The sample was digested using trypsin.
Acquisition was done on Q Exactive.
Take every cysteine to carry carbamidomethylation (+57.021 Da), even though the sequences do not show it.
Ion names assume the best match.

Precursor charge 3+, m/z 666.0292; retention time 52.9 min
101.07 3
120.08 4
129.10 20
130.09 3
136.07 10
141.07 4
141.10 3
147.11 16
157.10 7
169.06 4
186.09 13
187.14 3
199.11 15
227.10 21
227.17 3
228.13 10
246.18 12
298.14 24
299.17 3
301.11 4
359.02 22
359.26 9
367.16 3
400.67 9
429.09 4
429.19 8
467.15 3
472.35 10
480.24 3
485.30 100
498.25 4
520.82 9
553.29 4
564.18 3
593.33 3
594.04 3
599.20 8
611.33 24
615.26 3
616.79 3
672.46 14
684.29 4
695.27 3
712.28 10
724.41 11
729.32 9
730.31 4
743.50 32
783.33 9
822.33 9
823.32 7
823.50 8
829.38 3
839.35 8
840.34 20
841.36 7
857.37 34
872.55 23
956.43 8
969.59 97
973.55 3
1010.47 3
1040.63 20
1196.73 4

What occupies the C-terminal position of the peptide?
K, that is, lysine.

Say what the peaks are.
| m/z | ion |
|---|---|
| 485.30 | y9++ |
| 969.59 | y9 |
| 857.37 | b10 |
| 743.50 | y7 |
| 298.14 | int APE |
| 872.55 | y8 |
| 227.10 | int PE |
| 1040.63 | y10 |
| 129.10 | y1-H2O |
| 840.34 | b10-NH3 |
| 147.11 | y1 |
| 199.11 | int PE-CO |
| 672.46 | y6 |
| 186.09 | b2 |
| 246.18 | y2 |
| 228.13 | int GGI |
| 472.35 | y4 |
| 712.28 | b8-NH3 |
| 729.32 | b8 |
| 359.26 | y3 |
| 520.82 | y10++ |
| 783.33 | b9-NH3 |
| 599.20 | b7-NH3 |
| 956.43 | b11 |
| 157.10 | int GV |
| 169.06 | b2-NH3 |
| 498.25 | int PEASL |
| 301.11 | b3 |
| 1196.73 | y12 |
| 1010.47 | b12-NH3 |
| 299.17 | int GGIA |
| 227.17 | int LL |
| 130.09 | y1-NH3 |
| 829.38 | a10 |

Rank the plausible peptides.
ANDSNGGIAGVAPEASLLIVK
Certainty: confident